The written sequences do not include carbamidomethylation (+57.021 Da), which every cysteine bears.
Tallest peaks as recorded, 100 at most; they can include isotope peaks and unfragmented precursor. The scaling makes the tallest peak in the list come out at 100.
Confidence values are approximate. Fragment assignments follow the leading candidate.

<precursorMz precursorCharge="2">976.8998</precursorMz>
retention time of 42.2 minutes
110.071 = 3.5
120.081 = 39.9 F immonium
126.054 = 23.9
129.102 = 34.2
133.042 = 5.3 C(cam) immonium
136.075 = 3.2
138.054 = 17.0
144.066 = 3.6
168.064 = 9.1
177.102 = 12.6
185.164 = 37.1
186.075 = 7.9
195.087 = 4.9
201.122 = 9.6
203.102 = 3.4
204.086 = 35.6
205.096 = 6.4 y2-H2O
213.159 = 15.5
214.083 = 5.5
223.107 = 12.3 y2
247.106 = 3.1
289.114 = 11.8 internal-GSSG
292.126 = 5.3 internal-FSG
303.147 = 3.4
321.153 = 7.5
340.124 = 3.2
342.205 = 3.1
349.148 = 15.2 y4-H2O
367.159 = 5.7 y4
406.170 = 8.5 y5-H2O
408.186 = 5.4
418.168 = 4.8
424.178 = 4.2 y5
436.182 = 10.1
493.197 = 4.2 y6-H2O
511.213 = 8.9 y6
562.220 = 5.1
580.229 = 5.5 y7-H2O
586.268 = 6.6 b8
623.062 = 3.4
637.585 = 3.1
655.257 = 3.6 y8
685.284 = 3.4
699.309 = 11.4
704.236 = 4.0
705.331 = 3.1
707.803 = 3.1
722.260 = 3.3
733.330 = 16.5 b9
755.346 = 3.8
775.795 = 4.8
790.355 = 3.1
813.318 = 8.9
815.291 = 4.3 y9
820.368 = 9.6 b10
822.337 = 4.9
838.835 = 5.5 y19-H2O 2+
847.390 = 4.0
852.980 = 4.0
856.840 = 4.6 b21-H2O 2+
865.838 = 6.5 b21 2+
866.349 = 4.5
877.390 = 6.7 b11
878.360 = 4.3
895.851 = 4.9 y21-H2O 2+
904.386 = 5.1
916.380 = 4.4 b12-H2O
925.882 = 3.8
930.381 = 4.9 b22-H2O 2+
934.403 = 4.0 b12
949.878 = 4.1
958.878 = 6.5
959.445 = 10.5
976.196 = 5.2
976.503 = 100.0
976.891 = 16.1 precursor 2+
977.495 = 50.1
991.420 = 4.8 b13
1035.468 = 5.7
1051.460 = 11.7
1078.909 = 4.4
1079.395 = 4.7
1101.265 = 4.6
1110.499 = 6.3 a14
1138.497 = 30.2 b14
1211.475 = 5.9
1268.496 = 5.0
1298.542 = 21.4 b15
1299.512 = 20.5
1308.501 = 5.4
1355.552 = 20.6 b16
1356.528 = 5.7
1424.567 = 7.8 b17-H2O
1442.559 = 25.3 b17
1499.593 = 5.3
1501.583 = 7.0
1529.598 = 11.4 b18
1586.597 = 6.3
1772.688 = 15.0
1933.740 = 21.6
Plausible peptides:
1) SGGGGGGRFSGGGFCGSSGSGFG [confident]
PTMs: only the fixed ones
Elemental formula: C79H113N27O30S
Calculated mass: 1951.7867 Da
Matched intensity: 35%
Bonds covered: 13 of 22
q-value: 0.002
Organism: Mus musculus
Measured neutral mass: 1951.785 Da

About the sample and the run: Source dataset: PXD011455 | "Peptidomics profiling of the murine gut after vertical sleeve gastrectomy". Sample origin: Mus musculus. These are peptides measured without any protease digest. Acquired on Q Exactive.